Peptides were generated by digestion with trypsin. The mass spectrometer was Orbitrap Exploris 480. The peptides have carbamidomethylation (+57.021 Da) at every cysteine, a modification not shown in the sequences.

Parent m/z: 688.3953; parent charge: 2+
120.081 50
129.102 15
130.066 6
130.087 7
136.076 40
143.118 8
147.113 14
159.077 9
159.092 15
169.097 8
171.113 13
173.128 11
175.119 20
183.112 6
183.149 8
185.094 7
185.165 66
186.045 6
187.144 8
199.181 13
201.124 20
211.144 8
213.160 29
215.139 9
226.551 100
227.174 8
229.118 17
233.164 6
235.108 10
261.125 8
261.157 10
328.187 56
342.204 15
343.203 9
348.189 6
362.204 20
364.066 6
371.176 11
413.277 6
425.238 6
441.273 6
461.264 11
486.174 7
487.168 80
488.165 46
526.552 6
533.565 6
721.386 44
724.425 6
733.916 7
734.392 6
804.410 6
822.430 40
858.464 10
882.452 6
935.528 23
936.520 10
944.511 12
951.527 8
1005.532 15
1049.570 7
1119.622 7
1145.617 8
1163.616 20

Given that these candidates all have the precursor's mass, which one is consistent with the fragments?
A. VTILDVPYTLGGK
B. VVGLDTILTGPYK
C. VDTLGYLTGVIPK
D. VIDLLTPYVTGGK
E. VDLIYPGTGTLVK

Final answer: D, VIDLLTPYVTGGK.

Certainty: almost certain, 99%
Matched peaks:
mz,ion
129.102,y(1)-H2O
130.087,y(1)-NH3
136.076,Imm-Y
147.113,y(1)
185.165,a(2)
213.160,b(2)
261.157,y(3)
328.187,b(3)
342.204,internal IDL
362.204,y(4)
413.277,a(4)
441.273,b(4)
461.264,y(5)
721.386,y(7)
804.410,y(8)-H2O
822.430,y(8)
935.528,y(9)
1145.617,y(11)-H2O
1163.616,y(11)